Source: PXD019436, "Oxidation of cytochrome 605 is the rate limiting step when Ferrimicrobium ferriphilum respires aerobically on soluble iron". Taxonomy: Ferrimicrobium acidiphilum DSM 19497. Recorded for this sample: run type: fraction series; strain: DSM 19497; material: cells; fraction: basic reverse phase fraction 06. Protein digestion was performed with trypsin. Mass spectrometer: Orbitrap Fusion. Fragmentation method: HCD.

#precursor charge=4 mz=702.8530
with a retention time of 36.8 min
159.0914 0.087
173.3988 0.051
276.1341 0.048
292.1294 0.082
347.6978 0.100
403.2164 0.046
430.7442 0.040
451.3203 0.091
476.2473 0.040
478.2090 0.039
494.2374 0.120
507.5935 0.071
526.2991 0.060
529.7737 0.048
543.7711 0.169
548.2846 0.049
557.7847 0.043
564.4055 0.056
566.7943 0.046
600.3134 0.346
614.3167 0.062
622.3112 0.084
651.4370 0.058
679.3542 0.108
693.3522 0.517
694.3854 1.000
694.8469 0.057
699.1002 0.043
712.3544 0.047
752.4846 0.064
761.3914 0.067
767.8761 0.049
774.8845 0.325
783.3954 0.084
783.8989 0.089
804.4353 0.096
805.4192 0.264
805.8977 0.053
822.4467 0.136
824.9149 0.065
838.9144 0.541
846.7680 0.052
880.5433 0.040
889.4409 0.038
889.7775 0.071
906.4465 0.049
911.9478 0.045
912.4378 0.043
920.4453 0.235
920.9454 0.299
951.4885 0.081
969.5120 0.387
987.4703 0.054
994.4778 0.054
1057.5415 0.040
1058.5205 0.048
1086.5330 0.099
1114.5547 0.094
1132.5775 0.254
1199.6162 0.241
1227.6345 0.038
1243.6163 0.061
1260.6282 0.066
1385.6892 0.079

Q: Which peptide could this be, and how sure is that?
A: {"AAEVNHHLDVLWYQYFQPAHLEK": "99%"}

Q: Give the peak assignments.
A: 159.0914 (Imm-W), 276.1341 (internal FQ), 292.1294 (internal YQ), 347.6978 (y6++), 403.2164 (y7-NH3++), 478.2090 (internal WYQ), 494.2374 (b9++), 526.2991 (y4+), 543.7711 (b10++), 548.2846 (internal PAHLE), 557.7847 (y9-H2O++), 566.7943 (y9++), 600.3134 (b11++), 622.3112 (y10-NH3++), 693.3522 (b12++), 694.3854 (y6+), 712.3544 (y11++), 774.8845 (b13++), 804.4353 (y7-H2O+), 805.4192 (y7-NH3+), 822.4467 (y7+), 838.9144 (b14++), 889.4409 (y21+++), 889.7775 (y21+++ M+1), 920.4453 (b15++), 920.9454 (b15++ M+1), 969.5120 (y8+), 987.4703 (b9+), 1086.5330 (b10+), 1132.5775 (y9+), 1199.6162 (b11+), 1243.6163 (y10-NH3+), 1260.6282 (y10+), 1385.6892 (b12+)

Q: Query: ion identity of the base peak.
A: That peak, m/z 694.3854, is y6+: the last 6 residues (PAHLEK), charge 1+.

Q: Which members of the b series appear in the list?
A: b9, b10, b11, b12, b13, b14 and b15.